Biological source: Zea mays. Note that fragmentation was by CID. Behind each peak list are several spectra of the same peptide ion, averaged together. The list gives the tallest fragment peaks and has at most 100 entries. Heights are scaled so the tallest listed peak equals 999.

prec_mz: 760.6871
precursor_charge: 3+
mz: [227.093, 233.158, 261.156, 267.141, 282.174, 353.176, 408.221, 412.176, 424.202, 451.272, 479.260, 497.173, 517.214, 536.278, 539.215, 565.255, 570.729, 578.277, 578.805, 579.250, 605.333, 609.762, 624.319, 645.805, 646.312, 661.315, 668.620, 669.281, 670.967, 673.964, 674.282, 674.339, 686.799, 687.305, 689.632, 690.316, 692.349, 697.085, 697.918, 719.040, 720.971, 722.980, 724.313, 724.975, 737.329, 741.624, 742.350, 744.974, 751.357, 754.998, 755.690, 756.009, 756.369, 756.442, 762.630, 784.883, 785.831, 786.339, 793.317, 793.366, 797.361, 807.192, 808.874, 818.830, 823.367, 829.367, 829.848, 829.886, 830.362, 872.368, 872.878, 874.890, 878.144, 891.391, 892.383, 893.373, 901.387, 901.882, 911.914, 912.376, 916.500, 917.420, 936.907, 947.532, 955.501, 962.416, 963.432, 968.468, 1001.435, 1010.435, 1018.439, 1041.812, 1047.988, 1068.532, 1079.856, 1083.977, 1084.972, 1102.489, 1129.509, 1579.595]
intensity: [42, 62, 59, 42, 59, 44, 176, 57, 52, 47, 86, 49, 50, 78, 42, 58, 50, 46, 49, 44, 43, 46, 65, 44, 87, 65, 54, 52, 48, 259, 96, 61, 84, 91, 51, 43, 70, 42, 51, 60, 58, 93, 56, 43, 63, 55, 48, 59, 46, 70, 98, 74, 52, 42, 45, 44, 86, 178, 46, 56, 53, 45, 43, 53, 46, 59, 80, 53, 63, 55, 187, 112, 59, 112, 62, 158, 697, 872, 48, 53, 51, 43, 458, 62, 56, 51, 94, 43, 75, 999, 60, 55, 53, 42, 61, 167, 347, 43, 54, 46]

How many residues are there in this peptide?
Length: 21 residues.

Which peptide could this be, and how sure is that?
IFFAGSSPTHSWASNWGGQDK
Certainty: firm, 99%

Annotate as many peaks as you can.
a2 (233.158) | b2 (261.156) | b3 (408.221) | a4 (451.272) | b4 (479.260) | b5 (536.278) | y11-NH3²⁺ (609.762) | y19³⁺ (673.964) | y12²⁺ (686.799) | y12²⁺+i (687.305) | y6 (690.316) | b7-H2O (692.349) | y20³⁺ (722.980) | y13²⁺ (737.329) | precursor-NH3³⁺ (754.998) | y14²⁺ (785.831) | y7-H2O (786.339) | y15²⁺ (829.367) | y16²⁺ (872.878) | y8 (891.391) | y17-H2O²⁺ (892.383) | y17²⁺ (901.387) | y17²⁺+i (901.882) | b17²⁺ (917.420) | y18²⁺ (936.907) | y9 (962.416) | b19-NH3²⁺ (1001.435) | y19²⁺ (1010.435) | y20²⁺ (1083.977)